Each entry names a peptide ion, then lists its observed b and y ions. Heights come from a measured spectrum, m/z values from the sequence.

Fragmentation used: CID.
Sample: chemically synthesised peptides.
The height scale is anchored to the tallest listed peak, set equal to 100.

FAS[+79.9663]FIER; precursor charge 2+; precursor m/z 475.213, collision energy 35
<175.119, 30> <y1>
<219.113, 76> <b2>
<304.162, 31> <y2>
<366.160, 11> <y5^2>
<386.111, 24> <b3>
<401.678, 11> <y6^2>
<417.246, 91> <y3>
<533.180, 2> <b4>
<564.314, 44> <y4>
<646.264, 11> <b5>
<731.312, 100> <y5>
<775.306, 9> <b6>
<802.349, 19> <y6>

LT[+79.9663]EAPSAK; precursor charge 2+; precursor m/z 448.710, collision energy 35
<147.113, 4> <y1>
<201.621, 3> <y4^2>
<218.150, 2> <y2>
<295.105, 26> <b2>
<305.182, 7> <y3>
<392.168, 4> <y7^2>
<402.235, 56> <y4>
<424.148, 15> <b3>
<473.272, 53> <y5>
<495.185, 22> <b4>
<592.238, 2> <b5>
<602.314, 100> <y6>
<750.307, 4> <b7>
<783.328, 23> <y7>

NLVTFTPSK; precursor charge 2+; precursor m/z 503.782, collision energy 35
<228.134, 36> <b2>
<327.203, 55> <b3>
<331.198, 8> <y3>
<390.219, 1> <y7^2>
<428.250, 10> <b4>
<432.245, 10> <y4>
<446.761, 2> <y8^2>
<575.319, 4> <b5>
<579.314, 16> <y5>
<676.366, 5> <b6>
<680.361, 99> <y6>
<779.430, 100> <y7>

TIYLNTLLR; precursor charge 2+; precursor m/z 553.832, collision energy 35
<175.119, 2> <y1>
<215.139, 22> <b2>
<288.203, 6> <y2>
<378.202, 10> <b3>
<401.287, 3> <y3>
<446.766, 28> <y7^2>
<491.286, 6> <b4>
<502.335, 5> <y4>
<503.308, 3> <y8^2>
<605.329, 2> <b5>
<616.378, 19> <y5>
<706.377, 1> <b6>
<729.462, 17> <y6>
<819.461, 2> <b7>
<892.525, 100> <y7>
<932.545, 2> <b8>

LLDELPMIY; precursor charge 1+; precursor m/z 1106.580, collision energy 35
<342.202, 6> <b3>
<471.245, 4> <b4>
<523.258, 44> <y4>
<584.329, 12> <b5>
<636.343, 3> <y5>
<681.382, 4> <b6>
<812.422, 29> <b7>
<880.412, 2> <y7>
<925.506, 100> <b8>

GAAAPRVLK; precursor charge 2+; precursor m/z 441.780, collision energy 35
<129.066, 5> <b2>
<147.113, 6> <y1>
<200.103, 26> <b3>
<260.197, 2> <y2>
<271.140, 10> <b4>
<306.713, 11> <y5^2>
<342.232, 22> <y6^2>
<359.265, 2> <y3>
<368.193, 3> <b5>
<377.750, 55> <y7^2>
<413.269, 10> <y8^2>
<515.366, 2> <y4>
<524.294, 2> <b6>
<612.419, 100> <y5>
<623.362, 6> <b7>
<683.456, 19> <y6>
<736.446, 28> <b8>
<754.493, 18> <y7>

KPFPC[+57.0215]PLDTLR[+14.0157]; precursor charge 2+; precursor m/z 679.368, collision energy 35
<226.155, 7> <b2>
<302.219, 3> <y2>
<316.192, 1> <y5^2>
<364.183, 2> <b6^2>
<364.719, 2> <y6^2>
<373.223, 12> <b3>
<403.266, 33> <y3>
<420.725, 1> <b7^2>
<444.734, 8> <y7^2>
<470.276, 5> <b4>
<478.239, 2> <b8^2>
<493.260, 34> <y8^2>
<518.293, 8> <y4>
<528.763, 6> <b9^2>
<566.795, 25> <y9^2>
<585.305, 4> <b10^2>
<615.321, 24> <y10^2>
<630.307, 8> <b5>
<631.377, 3> <y5>
<727.360, 2> <b6>
<728.430, 29> <y6>
<840.444, 3> <b7>
<888.461, 17> <y7>
<955.471, 30> <b8>
<985.514, 100> <y8>
<1056.518, 7> <b9>
<1132.582, 28> <y9>
<1169.602, 8> <b10>
<1229.635, 9> <y10>

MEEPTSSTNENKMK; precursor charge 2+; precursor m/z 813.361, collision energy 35
<261.090, 8> <b2>
<278.153, 3> <y2>
<390.133, 12> <b3>
<406.248, 2> <y3>
<520.291, 11> <y4>
<570.272, 6> <y10^2>
<588.233, 3> <b5>
<618.798, 100> <y11^2>
<649.334, 3> <y5>
<675.265, 27> <b6>
<683.319, 32> <y12^2>
<740.308, 2> <b13^2>
<747.841, 7> <y13^2>
<762.297, 2> <b7>
<763.377, 7> <y6>
<863.345, 2> <b8>
<864.424, 12> <y7>
<951.456, 17> <y8>
<1038.488, 21> <y9>
<1106.431, 4> <b10>
<1139.536, 7> <y10>
<1220.474, 5> <b11>
<1236.589, 60> <y11>
<1348.568, 5> <b12>
<1365.631, 6> <y12>
<1479.609, 6> <b13>

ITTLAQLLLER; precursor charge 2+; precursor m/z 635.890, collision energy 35
<215.139, 9> <b2>
<304.162, 29> <y2>
<316.187, 4> <b3>
<386.240, 2> <y6^2>
<417.246, 100> <y3>
<421.758, 2> <y7^2>
<429.271, 9> <b4>
<478.300, 4> <y8^2>
<500.308, 26> <b5>
<528.824, 29> <y9^2>
<530.330, 51> <y4>
<579.348, 22> <y10^2>
<628.366, 4> <b6>
<643.414, 31> <y5>
<741.451, 27> <b7>
<771.472, 67> <y6>
<842.509, 75> <y7>
<854.535, 48> <b8>
<955.594, 18> <y8>
<967.619, 18> <b9>
<1056.641, 42> <y9>
<1096.661, 7> <b10>
<1157.689, 7> <y10>

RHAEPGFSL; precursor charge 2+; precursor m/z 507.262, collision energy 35
<219.134, 23> <y2>
<294.167, 7> <b2>
<324.664, 2> <b6^2>
<365.204, 9> <b3>
<366.202, 4> <y3>
<398.198, 27> <b7^2>
<441.714, 76> <b8^2>
<494.247, 100> <b4>
<520.277, 79> <y5>
<591.300, 1> <b5>
<648.321, 9> <b6>
<649.319, 9> <y6>
<720.356, 2> <y7>
<795.390, 51> <b7>
<882.422, 4> <b8>

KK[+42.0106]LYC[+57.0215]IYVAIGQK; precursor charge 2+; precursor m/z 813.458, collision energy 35
<275.171, 6> <y2>
<299.208, 18> <b2>
<308.195, 2> <y6^2>
<332.193, 34> <y3>
<389.727, 9> <y7^2>
<412.292, 12> <b3>
<445.277, 36> <y4>
<446.269, 10> <y8^2>
<506.270, 2> <b7^2>
<516.314, 43> <y5>
<526.284, 5> <y9^2>
<555.804, 15> <b8^2>
<575.355, 40> <b4>
<591.323, 13> <b9^2>
<607.816, 8> <y10^2>
<615.382, 26> <y6>
<647.865, 9> <b10^2>
<664.358, 25> <y11^2>
<676.376, 16> <b11^2>
<735.386, 14> <b5>
<740.405, 33> <b12^2>
<749.410, 87> <y12^2>
<778.446, 54> <y7>
<848.470, 27> <b6>
<891.530, 27> <y8>
<1011.533, 15> <b7>
<1051.560, 66> <y9>
<1110.602, 42> <b8>
<1181.639, 57> <b9>
<1214.624, 100> <y10>
<1294.723, 61> <b10>
<1327.708, 84> <y11>
<1351.744, 15> <b11>
<1479.803, 28> <b12>
<1497.813, 34> <y12>

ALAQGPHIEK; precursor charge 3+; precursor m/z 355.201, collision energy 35
<185.128, 10> <b2>
<340.690, 3> <y6^2>
<404.719, 2> <y7^2>
<440.238, 100> <y8^2>
<459.246, 1> <b9^2>
<496.780, 6> <y9^2>
<680.373, 2> <y6>

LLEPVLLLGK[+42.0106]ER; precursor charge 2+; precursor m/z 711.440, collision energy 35
<227.175, 18> <b2>
<304.162, 8> <y2>
<356.218, 12> <b3>
<453.271, 4> <b4>
<474.267, 20> <y3>
<485.308, 2> <y8^2>
<531.289, 80> <y4>
<533.835, 43> <y9^2>
<552.339, 10> <b5>
<559.863, 16> <b10^2>
<598.356, 75> <y10^2>
<624.384, 8> <b11^2>
<644.373, 45> <y5>
<654.898, 16> <y11^2>
<665.423, 27> <b6>
<757.457, 35> <y6>
<778.507, 29> <b7>
<870.541, 22> <y7>
<891.591, 49> <b8>
<948.613, 14> <b9>
<969.609, 6> <y8>
<1066.662, 100> <y9>
<1118.718, 4> <b10>
<1195.704, 43> <y10>
<1247.761, 6> <b11>